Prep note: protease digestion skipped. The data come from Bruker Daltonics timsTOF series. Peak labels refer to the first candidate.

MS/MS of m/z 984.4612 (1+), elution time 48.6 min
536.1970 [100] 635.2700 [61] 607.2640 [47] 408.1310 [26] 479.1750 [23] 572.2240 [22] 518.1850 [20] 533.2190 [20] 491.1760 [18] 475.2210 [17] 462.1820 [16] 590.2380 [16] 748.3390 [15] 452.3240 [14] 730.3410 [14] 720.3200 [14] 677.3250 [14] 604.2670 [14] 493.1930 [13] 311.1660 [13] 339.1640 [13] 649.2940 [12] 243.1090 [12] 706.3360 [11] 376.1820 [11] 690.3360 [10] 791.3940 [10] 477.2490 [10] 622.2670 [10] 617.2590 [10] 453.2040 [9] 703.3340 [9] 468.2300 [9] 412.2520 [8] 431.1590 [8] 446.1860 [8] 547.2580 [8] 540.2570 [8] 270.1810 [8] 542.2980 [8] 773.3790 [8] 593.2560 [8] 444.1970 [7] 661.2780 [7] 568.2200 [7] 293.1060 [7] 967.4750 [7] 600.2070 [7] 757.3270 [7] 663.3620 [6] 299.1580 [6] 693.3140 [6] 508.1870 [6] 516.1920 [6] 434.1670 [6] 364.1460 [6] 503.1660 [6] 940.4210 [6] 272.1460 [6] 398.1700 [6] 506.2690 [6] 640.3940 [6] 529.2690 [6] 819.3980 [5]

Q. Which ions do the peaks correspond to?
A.
ion	m/z
b5	536.1970
b6	635.2700
a6	607.2640
b3	408.1310
b4	479.1750
b5-H2O	518.1850
b7	748.3390
b7-H2O	730.3410
a8	791.3940
b6-H2O	617.2590
GVL internal	270.1810
p-NH3	967.4750
YEA internal	364.1460
b8	819.3980

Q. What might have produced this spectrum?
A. DYEAGVLAF
Probability correct: 0.99

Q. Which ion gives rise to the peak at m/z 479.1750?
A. Peak at m/z 479.1750, assigned b4: the first 4 residues (DYEA), charge 1+.

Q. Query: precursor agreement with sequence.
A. Error -6.2 ppm vs. calculated m/z 984.4673.

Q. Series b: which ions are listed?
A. b3, b4, b5, b6, b7 and b8.

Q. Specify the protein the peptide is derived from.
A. Tripartite motif-containing protein 14 (TRIM14, Q14142), residues 396 to 404.